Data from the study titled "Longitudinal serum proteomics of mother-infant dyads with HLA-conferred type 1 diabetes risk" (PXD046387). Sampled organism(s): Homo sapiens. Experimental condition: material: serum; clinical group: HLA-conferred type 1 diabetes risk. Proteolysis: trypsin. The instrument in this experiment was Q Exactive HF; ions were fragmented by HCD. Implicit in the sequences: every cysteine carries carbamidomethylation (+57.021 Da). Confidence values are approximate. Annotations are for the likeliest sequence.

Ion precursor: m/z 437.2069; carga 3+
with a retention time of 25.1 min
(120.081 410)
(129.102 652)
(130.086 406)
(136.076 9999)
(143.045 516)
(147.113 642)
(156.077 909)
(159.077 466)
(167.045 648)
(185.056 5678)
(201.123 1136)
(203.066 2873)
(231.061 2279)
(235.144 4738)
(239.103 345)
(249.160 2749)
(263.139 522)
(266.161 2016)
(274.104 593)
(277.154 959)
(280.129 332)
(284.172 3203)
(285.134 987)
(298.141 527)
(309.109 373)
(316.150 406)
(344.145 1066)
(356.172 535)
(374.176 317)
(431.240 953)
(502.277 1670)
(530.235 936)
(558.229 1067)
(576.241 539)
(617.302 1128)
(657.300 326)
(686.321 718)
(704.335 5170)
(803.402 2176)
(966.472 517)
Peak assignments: 120.081 F immonium; 129.102 y1-H2O; 130.086 y1-NH3; 136.076 Y immonium; 147.113 y1; 203.066 a2; 231.061 b2; 235.144 int YV-CO; 249.160 int LY-CO; 263.139 int YV; 266.161 y2-H2O; 274.104 int SDA; 277.154 int LY; 284.172 y2; 285.134 int FH; 316.150 a3; 344.145 b3; 356.172 int AFH; 431.240 y3; 502.277 y4; 617.302 y5; 686.321 y6-H2O; 704.335 y6; 803.402 y7; 966.472 y8
Possible peptides:
- DDLYVSDAFHK, probability 99%
Formula: C59H84N14O20 | Monoisotopic mass: 1308.5986 Da | Precursor error: +0.2 ppm | Bond coverage: 9 of 10 | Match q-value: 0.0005 | Protein: Antithrombin-III (SERPINC1, P01008) | Position in protein: 392-402